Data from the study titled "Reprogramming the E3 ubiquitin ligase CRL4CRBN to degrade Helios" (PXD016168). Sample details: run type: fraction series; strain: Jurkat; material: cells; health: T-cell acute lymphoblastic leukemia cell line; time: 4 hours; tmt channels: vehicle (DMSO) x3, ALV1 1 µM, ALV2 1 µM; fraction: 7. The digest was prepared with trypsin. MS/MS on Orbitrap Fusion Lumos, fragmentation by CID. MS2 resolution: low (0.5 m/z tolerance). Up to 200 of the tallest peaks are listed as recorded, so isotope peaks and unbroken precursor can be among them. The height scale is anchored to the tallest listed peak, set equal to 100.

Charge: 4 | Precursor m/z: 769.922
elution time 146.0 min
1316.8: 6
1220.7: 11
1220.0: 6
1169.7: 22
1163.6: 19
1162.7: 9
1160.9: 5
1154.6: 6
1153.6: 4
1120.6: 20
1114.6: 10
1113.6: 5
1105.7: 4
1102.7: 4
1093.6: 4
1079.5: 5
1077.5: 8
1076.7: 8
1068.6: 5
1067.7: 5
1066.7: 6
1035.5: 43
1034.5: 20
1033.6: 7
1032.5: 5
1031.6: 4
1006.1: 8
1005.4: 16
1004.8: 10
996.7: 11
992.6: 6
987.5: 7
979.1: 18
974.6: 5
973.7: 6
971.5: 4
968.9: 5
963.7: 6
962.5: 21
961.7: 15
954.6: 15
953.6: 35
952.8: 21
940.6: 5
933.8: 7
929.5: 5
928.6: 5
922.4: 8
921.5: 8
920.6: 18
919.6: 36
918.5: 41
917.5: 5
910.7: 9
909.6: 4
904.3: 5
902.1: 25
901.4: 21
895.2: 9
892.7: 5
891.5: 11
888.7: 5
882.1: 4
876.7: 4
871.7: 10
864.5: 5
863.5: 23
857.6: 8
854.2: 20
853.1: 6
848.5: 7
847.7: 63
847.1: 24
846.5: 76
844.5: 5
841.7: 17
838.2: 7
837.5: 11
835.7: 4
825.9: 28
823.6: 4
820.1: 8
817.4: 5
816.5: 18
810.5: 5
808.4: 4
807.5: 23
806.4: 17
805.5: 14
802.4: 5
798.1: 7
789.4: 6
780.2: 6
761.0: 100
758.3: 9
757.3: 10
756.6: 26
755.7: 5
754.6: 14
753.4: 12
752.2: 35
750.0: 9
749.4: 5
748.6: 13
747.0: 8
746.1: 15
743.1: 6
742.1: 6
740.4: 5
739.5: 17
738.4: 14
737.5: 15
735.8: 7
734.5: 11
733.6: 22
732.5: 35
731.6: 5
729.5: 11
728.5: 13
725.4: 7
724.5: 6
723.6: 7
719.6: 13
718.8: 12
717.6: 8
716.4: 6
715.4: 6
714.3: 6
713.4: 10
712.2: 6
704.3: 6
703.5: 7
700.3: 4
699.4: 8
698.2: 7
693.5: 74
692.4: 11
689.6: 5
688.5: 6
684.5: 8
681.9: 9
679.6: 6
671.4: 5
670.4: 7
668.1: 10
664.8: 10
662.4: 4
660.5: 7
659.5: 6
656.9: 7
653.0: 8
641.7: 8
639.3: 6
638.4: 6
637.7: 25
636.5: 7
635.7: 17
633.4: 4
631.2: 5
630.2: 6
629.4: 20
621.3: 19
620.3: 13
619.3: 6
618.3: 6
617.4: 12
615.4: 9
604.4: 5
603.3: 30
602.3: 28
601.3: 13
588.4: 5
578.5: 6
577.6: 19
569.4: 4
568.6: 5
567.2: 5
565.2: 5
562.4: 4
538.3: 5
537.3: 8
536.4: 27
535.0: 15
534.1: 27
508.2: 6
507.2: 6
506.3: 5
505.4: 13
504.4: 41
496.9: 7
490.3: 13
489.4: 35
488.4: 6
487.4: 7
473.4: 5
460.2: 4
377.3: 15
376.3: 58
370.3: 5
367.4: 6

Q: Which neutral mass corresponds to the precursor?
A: (m/z − 1.00728) × 4 = 3075.659 Da.

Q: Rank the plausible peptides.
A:
1. [+229.1629]-GVENVYTQHQPFLHETLDHLIK[+229.1629], 99%

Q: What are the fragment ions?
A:
846.5 → y12^2
693.5 → b10^2
376.3 → y1
489.4 → y2
602.3 → y3
1169.7 → b18^2
629.4 → b4
1120.6 → b8
979.1 → y14^2
739.5 → y4
377.3 → y1 13C
728.5 → b5
490.3 → y2 13C
891.5 → b6
910.7 → y13^2
992.6 → b7
630.2 → b4 13C
892.7 → b6 13C
740.4 → y4 13C

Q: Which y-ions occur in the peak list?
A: y1, y2, y3, y4, y12, y13 and y14.